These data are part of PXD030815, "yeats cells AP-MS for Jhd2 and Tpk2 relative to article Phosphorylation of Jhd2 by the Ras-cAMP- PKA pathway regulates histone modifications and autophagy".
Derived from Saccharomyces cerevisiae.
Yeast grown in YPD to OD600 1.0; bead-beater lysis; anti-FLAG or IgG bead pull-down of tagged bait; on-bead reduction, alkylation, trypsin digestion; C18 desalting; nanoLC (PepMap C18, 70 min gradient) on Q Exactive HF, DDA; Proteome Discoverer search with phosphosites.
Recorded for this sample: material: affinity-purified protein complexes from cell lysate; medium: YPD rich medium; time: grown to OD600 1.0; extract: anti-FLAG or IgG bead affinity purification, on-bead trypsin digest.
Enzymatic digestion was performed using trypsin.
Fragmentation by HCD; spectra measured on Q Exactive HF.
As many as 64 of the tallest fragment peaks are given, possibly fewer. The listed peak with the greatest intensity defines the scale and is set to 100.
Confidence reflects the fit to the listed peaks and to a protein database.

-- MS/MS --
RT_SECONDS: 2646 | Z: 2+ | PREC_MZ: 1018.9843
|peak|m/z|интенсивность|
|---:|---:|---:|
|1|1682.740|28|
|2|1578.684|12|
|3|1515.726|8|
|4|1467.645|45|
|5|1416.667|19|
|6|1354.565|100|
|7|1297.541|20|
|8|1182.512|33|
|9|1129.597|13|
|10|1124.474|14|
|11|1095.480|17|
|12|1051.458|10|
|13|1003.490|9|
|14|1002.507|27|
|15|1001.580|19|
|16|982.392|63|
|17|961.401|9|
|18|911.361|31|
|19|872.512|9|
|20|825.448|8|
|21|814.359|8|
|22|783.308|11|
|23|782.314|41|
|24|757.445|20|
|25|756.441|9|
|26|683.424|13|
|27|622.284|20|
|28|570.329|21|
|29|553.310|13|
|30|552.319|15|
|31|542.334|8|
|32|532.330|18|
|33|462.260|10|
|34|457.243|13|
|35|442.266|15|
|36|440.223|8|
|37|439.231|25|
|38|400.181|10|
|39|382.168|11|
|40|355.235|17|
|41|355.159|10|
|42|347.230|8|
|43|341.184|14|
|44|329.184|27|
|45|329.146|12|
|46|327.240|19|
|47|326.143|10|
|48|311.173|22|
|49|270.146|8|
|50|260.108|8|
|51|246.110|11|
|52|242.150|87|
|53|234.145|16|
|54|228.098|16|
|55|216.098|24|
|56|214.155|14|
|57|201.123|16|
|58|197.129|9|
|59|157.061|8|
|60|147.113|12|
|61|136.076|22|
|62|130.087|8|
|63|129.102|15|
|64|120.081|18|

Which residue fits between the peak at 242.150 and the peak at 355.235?
With a residue mass of 113.084, leucine or isoleucine (L/I) matches the gap of 113.085.

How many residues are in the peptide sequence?
Number of residues: 19.

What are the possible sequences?
1. AGIISQLGDSIAEC[Carbamidomethyl]C[Carbamidomethyl]DLSK (confidence 0.99)

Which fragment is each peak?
{"1354.565": "y12", "242.150": "b3", "982.392": "y8", "1467.645": "y13", "782.314": "y6", "1182.512": "y10", "911.361": "y7", "1682.740": "y15", "329.184": "internal ISQ", "216.098": "internal SQ", "311.173": "internal ISQ-H2O", "570.329": "b6", "1297.541": "y11", "622.284": "y5", "327.240": "a4", "355.235": "b4", "1095.480": "y9", "234.145": "y2", "201.123": "internal IS", "552.319": "b6-H2O", "129.102": "y1-H2O", "442.266": "b5", "214.155": "a3", "1578.684": "y14-NH3", "147.113": "y1", "462.260": "y4", "347.230": "y3", "130.087": "y1-NH3", "542.334": "a6"}

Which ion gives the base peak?
m/z: 1354.565 | Ion: y12 | Description: the last 12 residues (GDSIAECCDLSK), charge 1+

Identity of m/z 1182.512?
m/z 1182.512 is due to y10, that is, the last 10 residues (SIAECCDLSK), charge 1+.

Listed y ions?
y1, y2, y3, y4, y5, y6, y7, y8, y9, y10, y11, y12, y13 and y15.

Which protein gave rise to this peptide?
Malate dehydrogenase, cytoplasmic (MDH2, P22133), residues 120 to 138.